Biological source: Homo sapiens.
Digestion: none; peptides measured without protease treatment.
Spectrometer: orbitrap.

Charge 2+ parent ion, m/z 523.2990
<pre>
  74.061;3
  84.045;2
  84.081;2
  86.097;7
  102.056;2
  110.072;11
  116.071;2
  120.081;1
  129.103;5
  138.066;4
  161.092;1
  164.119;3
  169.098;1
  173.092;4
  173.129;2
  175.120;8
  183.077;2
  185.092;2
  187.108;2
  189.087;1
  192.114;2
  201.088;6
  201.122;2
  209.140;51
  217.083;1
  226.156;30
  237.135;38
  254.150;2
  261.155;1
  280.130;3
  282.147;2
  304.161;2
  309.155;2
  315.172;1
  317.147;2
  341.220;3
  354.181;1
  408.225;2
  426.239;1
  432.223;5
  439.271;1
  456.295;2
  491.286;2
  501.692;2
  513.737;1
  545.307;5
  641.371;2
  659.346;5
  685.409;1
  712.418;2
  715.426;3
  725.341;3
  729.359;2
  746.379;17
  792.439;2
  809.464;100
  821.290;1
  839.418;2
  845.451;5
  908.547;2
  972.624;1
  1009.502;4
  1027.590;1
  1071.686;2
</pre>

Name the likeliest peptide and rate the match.
  HVPAGQPLAR 99%

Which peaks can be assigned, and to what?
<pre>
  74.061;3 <?>
  84.045;2 <imm Q-NH3>
  84.081;2 <?>
  86.097;7 <imm L/I>
  102.056;2 <?>
  110.072;11 <imm H>
  116.071;2 <?>
  120.081;1 <?>
  129.103;5 <?>
  138.066;4 <?>
  161.092;1 <?>
  164.119;3 <?>
  169.098;1 <internal PA>
  173.092;4 <?>
  173.129;2 <?>
  175.120;8 <y1>
  183.077;2 <?>
  185.092;2 <?>
  187.108;2 <?>
  189.087;1 <?>
  192.114;2 <?>
  201.088;6 <?>
  201.122;2 <?>
  209.140;51 <a2>
  217.083;1 <?>
  226.156;30 <?>
  237.135;38 <b2>
  254.150;2 <?>
  261.155;1 <?>
  280.130;3 <?>
  282.147;2 <?>
  304.161;2 <?>
  309.155;2 <?>
  315.172;1 <?>
  317.147;2 <?>
  341.220;3 <?>
  354.181;1 <internal PAGQ>
  408.225;2 <?>
  426.239;1 <?>
  432.223;5 <?>
  439.271;1 <y4-NH3>
  456.295;2 <y4>
  491.286;2 <?>
  501.692;2 <?>
  513.737;1 <?>
  545.307;5 <?>
  641.371;2 <y6>
  659.346;5 <?>
  685.409;1 <?>
  712.418;2 <y7>
  715.426;3 <?>
  725.341;3 <?>
  729.359;2 <?>
  746.379;17 <?>
  792.439;2 <y8-NH3>
  809.464;100 <y8>
  821.290;1 <?>
  839.418;2 <?>
  845.451;5 <?>
  908.547;2 <y9>
  972.624;1 <?>
  1009.502;4 <?>
  1027.590;1 <?>
  1071.686;2 <?>
</pre>

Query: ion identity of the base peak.
The m/z 809.464 peak is y8, meaning the last 8 residues (PAGQPLAR), charge 1+.

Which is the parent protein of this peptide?
4-hydroxyphenylpyruvate dioxygenase-like protein (HPDL, Q96IR7), residues 14 to 23.

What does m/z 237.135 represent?
Peak at m/z 237.135, assigned b2: the first 2 residues (HV), charge 1+.

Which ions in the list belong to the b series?
b2.